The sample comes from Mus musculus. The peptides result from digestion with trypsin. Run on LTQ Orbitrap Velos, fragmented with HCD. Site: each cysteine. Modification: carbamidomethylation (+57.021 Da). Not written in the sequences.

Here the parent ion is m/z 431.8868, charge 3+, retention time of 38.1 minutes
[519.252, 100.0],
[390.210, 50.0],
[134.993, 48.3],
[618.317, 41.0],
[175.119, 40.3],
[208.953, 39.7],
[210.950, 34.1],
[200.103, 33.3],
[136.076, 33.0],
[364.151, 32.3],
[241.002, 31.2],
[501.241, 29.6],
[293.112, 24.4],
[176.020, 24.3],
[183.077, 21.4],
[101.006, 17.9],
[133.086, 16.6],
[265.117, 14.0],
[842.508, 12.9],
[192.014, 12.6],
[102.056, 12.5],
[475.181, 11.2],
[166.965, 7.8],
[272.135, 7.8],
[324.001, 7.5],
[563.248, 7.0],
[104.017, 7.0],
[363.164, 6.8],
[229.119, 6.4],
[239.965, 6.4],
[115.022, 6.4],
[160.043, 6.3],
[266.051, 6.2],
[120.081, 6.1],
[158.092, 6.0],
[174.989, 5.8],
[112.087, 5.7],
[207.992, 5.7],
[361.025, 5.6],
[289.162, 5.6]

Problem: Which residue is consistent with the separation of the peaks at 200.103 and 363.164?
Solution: With a residue mass of 163.063, tyrosine (Y) matches the gap of 163.061.

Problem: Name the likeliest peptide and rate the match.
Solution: AQYEALVETNR [0.99]

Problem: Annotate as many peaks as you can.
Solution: 102.056 E immonium, 112.087 R-NH3 immonium, 136.076 Y immonium, 158.092 y1-NH3, 175.119 y1, 183.077 b2-NH3, 200.103 b2, 229.119 VE internal, 265.117 YE-CO internal, 272.135 y2-NH3, 289.162 y2, 293.112 YE internal, 363.164 b3, 364.151 YEA internal, 390.210 y3, 475.181 b4-NH3, 501.241 y4-H2O, 519.252 y4, 563.248 b5, 618.317 y5